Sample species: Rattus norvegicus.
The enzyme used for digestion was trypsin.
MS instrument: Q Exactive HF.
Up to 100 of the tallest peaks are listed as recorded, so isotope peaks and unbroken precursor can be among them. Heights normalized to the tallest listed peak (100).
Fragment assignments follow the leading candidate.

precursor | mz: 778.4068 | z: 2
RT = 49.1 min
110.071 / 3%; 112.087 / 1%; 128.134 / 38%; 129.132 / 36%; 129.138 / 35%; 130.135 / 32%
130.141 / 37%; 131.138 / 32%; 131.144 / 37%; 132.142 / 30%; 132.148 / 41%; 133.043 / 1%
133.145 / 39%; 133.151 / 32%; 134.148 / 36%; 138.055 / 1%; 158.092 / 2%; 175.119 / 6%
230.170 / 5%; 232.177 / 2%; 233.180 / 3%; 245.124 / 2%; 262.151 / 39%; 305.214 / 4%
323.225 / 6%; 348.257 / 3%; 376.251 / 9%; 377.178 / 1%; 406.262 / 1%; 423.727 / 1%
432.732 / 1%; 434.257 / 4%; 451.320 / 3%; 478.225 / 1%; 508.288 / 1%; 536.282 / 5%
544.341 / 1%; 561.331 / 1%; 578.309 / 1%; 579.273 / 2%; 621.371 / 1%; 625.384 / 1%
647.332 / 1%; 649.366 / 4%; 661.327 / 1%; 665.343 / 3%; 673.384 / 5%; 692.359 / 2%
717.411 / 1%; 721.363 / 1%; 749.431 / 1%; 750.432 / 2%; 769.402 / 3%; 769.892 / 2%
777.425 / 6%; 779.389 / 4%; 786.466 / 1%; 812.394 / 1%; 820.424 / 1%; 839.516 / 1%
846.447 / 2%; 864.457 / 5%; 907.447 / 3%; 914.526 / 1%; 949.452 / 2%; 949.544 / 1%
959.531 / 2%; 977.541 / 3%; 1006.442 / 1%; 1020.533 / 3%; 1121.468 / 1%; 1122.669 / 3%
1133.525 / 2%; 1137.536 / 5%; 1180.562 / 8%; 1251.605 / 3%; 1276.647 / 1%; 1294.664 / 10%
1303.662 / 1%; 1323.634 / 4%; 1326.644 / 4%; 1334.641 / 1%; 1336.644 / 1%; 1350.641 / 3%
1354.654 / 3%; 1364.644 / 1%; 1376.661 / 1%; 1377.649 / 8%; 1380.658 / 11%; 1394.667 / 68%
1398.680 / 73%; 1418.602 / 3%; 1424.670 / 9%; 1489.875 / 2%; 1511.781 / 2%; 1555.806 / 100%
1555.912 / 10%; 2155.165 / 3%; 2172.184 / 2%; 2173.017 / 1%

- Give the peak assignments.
  175.12 y(1)
262.15 y(2)
377.18 y(3)
478.23 y(4)
579.27 y(5)
692.36 y(6)
907.45 y(8)
1020.53 y(9)
1180.56 y(10)
376.25 b(1)
536.28 b(2)
649.37 b(3)
864.46 b(5)
977.54 b(6)
1294.66 b(9)
158.09 y(1)-NH3
245.12 y(2)-NH3
846.45 b(5)-H2O
959.53 b(6)-H2O
1276.65 b(9)-H2O
348.26 a(1)
508.29 a(2)
621.37 a(3)
949.54 a(6)
769.40 prec-H2O^2+
769.89 prec-NH3^2+
1555.81 prec
112.09 imm(R-NH3)
133.04 imm(C(cam))
305.21 tag ion
128.13 reporter ion
129.13 reporter ion
129.14 reporter ion
130.14 reporter ion
130.14 reporter ion
131.14 reporter ion
131.14 reporter ion
132.14 reporter ion
132.15 reporter ion
133.15 reporter ion
133.15 reporter ion
134.15 reporter ion

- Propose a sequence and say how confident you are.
  [+304.2071]-AC[+57.0215]LQSLTTDSR (confident)

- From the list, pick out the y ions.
  y1, y2, y3, y4, y5, y6, y8, y9 and y10.

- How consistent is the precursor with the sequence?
  With a calculated m/z of 778.4071, the error comes to -0.4 ppm.